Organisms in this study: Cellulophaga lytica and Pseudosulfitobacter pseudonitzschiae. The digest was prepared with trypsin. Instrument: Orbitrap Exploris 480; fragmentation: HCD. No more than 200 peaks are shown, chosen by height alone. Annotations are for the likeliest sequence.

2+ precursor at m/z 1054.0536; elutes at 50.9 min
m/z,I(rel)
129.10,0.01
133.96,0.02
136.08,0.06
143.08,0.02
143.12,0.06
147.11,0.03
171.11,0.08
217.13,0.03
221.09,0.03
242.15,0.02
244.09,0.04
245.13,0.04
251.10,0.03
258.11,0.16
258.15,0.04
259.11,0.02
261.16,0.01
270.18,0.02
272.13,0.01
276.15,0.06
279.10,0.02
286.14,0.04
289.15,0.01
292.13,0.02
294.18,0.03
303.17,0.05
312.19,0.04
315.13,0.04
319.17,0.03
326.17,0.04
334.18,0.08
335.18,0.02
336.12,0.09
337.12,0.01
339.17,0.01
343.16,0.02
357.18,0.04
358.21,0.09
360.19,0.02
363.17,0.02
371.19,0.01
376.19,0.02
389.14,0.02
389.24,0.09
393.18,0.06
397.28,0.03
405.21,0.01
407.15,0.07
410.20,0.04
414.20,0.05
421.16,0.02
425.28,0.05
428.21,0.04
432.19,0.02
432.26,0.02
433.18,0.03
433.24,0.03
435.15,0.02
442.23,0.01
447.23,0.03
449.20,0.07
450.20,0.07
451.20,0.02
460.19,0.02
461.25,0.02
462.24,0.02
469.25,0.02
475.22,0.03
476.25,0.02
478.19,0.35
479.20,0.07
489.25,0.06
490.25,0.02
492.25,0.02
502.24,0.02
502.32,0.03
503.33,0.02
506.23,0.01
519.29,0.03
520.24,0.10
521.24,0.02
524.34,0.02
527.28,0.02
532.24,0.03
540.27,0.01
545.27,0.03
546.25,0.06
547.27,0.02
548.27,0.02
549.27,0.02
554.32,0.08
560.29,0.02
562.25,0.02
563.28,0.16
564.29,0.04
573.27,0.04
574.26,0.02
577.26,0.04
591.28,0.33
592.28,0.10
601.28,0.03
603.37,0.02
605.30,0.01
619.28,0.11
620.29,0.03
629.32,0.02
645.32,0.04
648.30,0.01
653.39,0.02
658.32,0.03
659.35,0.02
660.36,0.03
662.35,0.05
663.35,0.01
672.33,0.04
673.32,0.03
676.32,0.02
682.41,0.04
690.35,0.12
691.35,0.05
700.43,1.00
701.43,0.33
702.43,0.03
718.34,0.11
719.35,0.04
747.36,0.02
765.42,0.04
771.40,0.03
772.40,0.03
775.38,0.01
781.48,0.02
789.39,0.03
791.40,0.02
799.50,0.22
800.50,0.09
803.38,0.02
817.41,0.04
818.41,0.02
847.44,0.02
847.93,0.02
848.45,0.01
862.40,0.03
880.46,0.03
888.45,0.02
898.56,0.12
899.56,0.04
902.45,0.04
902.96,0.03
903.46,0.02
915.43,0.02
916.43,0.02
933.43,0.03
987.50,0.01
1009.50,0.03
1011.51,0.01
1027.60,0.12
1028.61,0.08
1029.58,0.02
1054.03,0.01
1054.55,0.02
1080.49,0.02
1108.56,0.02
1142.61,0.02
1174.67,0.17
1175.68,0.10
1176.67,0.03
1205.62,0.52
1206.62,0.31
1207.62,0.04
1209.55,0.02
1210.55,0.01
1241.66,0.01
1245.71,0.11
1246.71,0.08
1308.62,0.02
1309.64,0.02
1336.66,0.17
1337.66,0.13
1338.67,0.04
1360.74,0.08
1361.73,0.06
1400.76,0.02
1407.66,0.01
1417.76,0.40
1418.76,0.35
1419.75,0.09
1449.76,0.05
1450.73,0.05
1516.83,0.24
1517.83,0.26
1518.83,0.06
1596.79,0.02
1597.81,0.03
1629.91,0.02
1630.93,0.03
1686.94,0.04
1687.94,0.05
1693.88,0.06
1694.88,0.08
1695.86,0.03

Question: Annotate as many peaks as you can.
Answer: y1 (147.11), y2 (276.15), y3 (389.24), y4 (502.32), y5 (603.37), y6 (700.43), y7 (799.50), y8 (898.56), y9 (1027.60), y10 (1174.67), y11 (1245.71), y12 (1360.74), y13 (1417.76), y14 (1516.83), y15 (1629.91), y16 (1686.94), b2 (143.08), b3 (258.11), b5 (478.19), b6 (591.28), b7 (690.35), b8 (747.36), b9 (862.40), b10 (933.43), b12 (1209.55), b13 (1308.62), y1-H2O (129.10), y2-H2O (258.15), y6-H2O (682.41), y7-H2O (781.48), b5-H2O (460.19), b6-H2O (573.27), b7-H2O (672.33), b10-H2O (915.43), a5 (450.20), a6 (563.28), a7 (662.35), internal GI-CO (143.12), internal GI (171.11), internal YG (221.09), internal GDA (244.09), internal DY-CO (251.10), internal GIV (270.18), internal VGD (272.13), internal DY (279.10), internal PTL-H2O (294.18), internal PTL (312.19), internal YGI (334.18), internal DYG (336.12), internal VGDA (343.16), internal FEV (376.19), internal ADYG (407.15), internal PTLI (425.28), internal YGIV (433.24), internal AFEV (447.23), internal DYGI (449.20), internal PTLIE (554.32), Y immonium (136.08), b3+i (259.11), internal YGI+i (335.18), internal DYG+i (337.12), a5+i (451.20), b5+i (479.20), y4+i (503.33), a6+i (564.29), b6+i (592.28), b7+i (691.35), y6+i (701.43), y6+2i (702.43), y7+i (800.50), y8+i (899.56), b10-H2O+i (916.43), y9+i (1028.61), y10+i (1175.68), y10+2i (1176.67), b12+i (1210.55), y11+i (1246.71), y13+i (1418.76), y13+2i (1419.75), y14+i (1517.83), y14+2i (1518.83), y15+i (1630.93), y16+i (1687.94)

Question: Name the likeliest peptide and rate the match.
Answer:
* AADYGIVGDAFEVVPTLIEK	0.99

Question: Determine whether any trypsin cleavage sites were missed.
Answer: None present.